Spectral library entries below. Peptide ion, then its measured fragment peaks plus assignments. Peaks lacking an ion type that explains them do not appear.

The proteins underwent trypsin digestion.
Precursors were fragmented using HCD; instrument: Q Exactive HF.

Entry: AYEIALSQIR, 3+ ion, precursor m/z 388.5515
136.075 73 Y immonium
157.133 9 int IA-CO
158.092 9 y1-NH3
175.118 40 y1
185.129 6 int IA
207.112 60 a2
215.138 26 int EI-CO
216.097 8 int SQ
225.123 6 int EI-H2O
235.107 57 b2
243.133 8 int EI
271.176 15 y2-NH3
288.202 29 y2
293.112 8 int YE
314.170 6 int EIA
364.149 33 b3
399.233 14 y3-NH3
406.195 7 int YEI
416.260 32 y3
477.230 9 b4
485.283 6 y4-H2O
486.265 6 y4-NH3
503.292 100 y4
548.271 6 b5
598.365 5 y5-H2O
616.376 17 y5
669.402 13 y6-H2O
687.413 19 y6
Chance of being right: 0.99

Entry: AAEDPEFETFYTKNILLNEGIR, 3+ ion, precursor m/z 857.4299
102.055 22 E immonium
115.086 100 a2
120.081 18 F immonium
136.075 22 Y immonium
143.081 70 b2
143.117 28 int GI-CO
171.112 26 int GI
175.118 14 y1
199.107 21 int PE-CO
201.086 14 int AE
227.065 25 int ED-H2O
227.102 38 int PE
245.076 27 int ED
272.123 20 b3
316.112 21 int AED
342.127 15 int EDP
345.223 19 y3
374.169 14 int PEF
387.149 25 b4
503.214 18 int PEFE
588.307 28 y5
701.390 39 y6
814.474 60 y7
841.465 13 y14^2
905.983 13 y15^2
927.559 23 y8
979.518 30 y16^2
1041.600 55 y9
1044.037 14 y17^2
1044.542 20 y17^2 iso1
1084.061 15 y18-NH3^2
1092.567 80 y18^2
1150.082 14 y19^2
1150.580 22 y19^2 iso1
1169.695 25 y10
1270.741 35 y11
1433.805 26 y12
1580.872 10 y13
Chance of being right: 0.99

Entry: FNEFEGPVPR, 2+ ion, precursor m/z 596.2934
120.081 100 F immonium
158.092 6 y1-NH3
175.119 43 y1
216.097 4 int NE-CO
226.082 4 int NE-H2O
234.123 6 a2
244.092 8 int NE
245.091 17 b2-NH3
255.144 13 y2-NH3
262.118 30 b2
272.171 22 y2
277.117 4 int EF
374.133 11 b3-NH3
391.160 14 b3
468.291 11 y4
525.313 56 y5
636.344 4 y6-H2O
654.356 38 y6
801.424 33 y7
912.457 5 y8-H2O
930.465 32 y8
1044.506 9 y9
Chance of being right: 0.99

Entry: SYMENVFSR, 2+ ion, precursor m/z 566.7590
104.053 8 M immonium
120.081 8 F immonium
136.075 25 Y immonium
158.092 2 y1-NH3
175.118 14 y1
186.123 3 int NV-CO
214.117 2 int NV
223.107 100 a2
233.094 5 b2-H2O
245.124 2 y2-NH3
251.102 16 b2
261.089 4 int ME
262.150 5 y2
343.159 3 int ENV
375.131 4 int MEN
382.142 3 b3
392.191 2 y3-NH3
409.218 13 y3
508.287 6 y4
622.328 22 y5
733.361 4 y6-H2O
734.342 3 y6-NH3
751.370 31 y6
865.387 2 y7-NH3
882.410 56 y7
Chance of being right: 0.99

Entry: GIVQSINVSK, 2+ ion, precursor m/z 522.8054
101.071 3 Q immonium
129.102 11 y1-H2O
130.086 6 y1-NH3
143.118 100 a2
147.112 9 y1
171.112 18 b2
173.128 3 int SI-CO
201.122 3 int SI
216.097 3 int QS
216.134 3 y2-H2O
228.134 20 int VQ
234.144 15 y2
270.180 7 b3
297.155 3 int VQS-H2O
315.165 16 int VQS
329.182 3 int QSI
333.213 8 y3
379.212 7 y7-H2O^2
381.213 3 b4-NH3
414.234 5 int SINV
443.224 2 int QSIN
447.255 16 y4
560.341 12 y5
647.370 52 y6
757.414 7 y7-H2O
758.403 28 y7-NH3
775.429 26 y7
856.483 2 y8-H2O
874.497 21 y8
Chance of being right: 0.99

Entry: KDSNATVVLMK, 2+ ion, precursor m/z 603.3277
101.107 3 a1
104.053 12 M immonium
129.101 100 y1-H2O
130.086 33 y1-NH3
147.112 56 y1
173.127 4 int TV-CO
201.122 5 int TV
213.158 3 int VL
226.117 18 b2-H2O
227.101 8 b2-NH3
244.128 15 b2
260.141 7 y2-H2O
261.125 3 y2-NH3
273.116 3 int SNA
278.151 56 y2
331.159 5 b3
349.675 6 b7-H2O^2
371.224 3 int ATVV
391.235 26 y3
408.213 3 b8^2
445.200 4 b4
490.301 14 y4
499.212 3 b5-NH3
516.237 7 b5
589.368 6 y5
594.319 4 precursor-H2O^2
594.815 13 precursor-NH3^2
617.284 5 b6
690.416 11 y6
698.340 7 b7-H2O
699.327 6 b7-NH3
716.352 26 b7
761.453 10 y7
787.426 3 a8
797.408 8 b8-H2O
798.397 7 b8-NH3
815.420 41 b8
875.494 7 y8
900.504 6 a9
910.486 4 b9-H2O
911.480 7 b9-NH3
928.504 27 b9
962.528 21 y9
1059.536 7 b10
1077.555 29 y10
Chance of being right: 0.90